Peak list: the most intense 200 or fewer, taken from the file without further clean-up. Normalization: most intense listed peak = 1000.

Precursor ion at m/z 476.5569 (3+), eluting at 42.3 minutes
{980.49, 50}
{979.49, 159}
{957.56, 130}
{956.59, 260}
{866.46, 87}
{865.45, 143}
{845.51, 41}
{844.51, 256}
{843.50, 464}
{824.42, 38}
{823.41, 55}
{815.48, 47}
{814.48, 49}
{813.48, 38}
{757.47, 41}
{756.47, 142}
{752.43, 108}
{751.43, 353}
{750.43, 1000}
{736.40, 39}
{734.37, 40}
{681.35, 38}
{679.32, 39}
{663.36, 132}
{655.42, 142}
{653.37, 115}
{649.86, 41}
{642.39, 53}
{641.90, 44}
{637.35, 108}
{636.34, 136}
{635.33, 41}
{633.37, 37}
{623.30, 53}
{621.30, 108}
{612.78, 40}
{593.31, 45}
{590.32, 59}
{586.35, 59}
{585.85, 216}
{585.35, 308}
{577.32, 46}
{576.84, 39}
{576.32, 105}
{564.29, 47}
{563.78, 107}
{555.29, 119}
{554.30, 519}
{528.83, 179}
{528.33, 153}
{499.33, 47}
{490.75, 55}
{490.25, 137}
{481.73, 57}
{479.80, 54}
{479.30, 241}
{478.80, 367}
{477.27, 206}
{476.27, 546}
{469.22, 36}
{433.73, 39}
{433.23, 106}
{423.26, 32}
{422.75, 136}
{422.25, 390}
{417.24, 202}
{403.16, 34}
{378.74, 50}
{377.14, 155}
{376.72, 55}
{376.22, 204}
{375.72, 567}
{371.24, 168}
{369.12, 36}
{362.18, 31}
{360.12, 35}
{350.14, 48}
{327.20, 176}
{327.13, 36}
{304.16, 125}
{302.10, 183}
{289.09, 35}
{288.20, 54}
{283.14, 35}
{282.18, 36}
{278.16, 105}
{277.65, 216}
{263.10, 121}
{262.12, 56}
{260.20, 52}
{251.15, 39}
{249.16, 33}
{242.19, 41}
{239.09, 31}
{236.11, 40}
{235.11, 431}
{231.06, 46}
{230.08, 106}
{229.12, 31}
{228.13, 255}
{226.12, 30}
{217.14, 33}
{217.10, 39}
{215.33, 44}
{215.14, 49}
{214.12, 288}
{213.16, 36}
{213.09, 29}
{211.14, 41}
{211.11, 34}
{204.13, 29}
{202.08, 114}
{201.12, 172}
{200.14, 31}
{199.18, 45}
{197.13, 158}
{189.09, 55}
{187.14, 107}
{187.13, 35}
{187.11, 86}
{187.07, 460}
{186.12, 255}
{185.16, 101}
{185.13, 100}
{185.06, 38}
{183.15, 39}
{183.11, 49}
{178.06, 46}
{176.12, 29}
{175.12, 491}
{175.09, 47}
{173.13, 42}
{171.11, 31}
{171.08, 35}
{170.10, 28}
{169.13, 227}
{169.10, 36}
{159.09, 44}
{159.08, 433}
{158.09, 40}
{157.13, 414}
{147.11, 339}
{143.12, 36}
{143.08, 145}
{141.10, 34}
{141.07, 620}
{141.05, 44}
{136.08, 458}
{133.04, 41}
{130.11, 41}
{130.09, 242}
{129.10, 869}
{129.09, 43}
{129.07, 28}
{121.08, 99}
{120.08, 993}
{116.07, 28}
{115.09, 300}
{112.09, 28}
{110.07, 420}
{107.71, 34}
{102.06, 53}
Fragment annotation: y1 at 175.12, y2 at 304.16, y3 at 417.24, y4 at 554.30, y4^2+ at 277.65, y5 at 653.37, y6 at 750.43, y6^2+ at 375.72, y7 at 865.45, y7^2+ at 433.23, y8 at 979.49, y8^2+ at 490.25, y9^2+ at 563.78, y10^2+ at 621.30, b2 at 187.07, b3 at 302.10, y1-17 at 158.09, y5-17 at 636.34, y8-17^2+ at 481.73, y10-17^2+ at 612.78, a2 at 159.08, NDP internal at 327.13, DFN internal at 377.14, immonium E at 102.06, immonium H at 110.07, immonium R-17 at 112.09, immonium F at 120.08, immonium F M+1 at 121.08, y1 M+1 at 176.12, y4^2+ M+1 at 278.16, y6^2+ M+1 at 376.22, y7^2+ M+1 at 433.73, y8^2+ M+1 at 490.75, y9^2+ M+1 at 564.29, y5-17 M+1 at 637.35, y6 M+1 at 751.43, y6 M+2 at 752.43, y7 M+1 at 866.46, y8 M+1 at 980.49
Assignment: ADDFNDPVHIER
Estimated confidence: 99%
Not ruled out: none
Modified residues: none; Calculated monoisotopic mass: 1426.6477 Da; Explained intensity: 37%; Protein: GPR158/179 extracellular domain-containing protein (100118177, A0A7M7G419); Protein's organism: Nasonia vitripennis; Order not shown by the fragments: A1-D2
Likely interfering peptide: AAINVISTGVKPVR [z=3] - b2 at 143.08, y3 at 371.24, y4 at 499.33, y6 at 655.42, y7 at 756.47, y8 at 843.50, y9 at 956.59

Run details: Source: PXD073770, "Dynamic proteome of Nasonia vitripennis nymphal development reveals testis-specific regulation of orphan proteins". The sample material stems from Nasonia vitripennis. Proteins were cut into peptides with trypsin. Spectrometer: Q Exactive HF.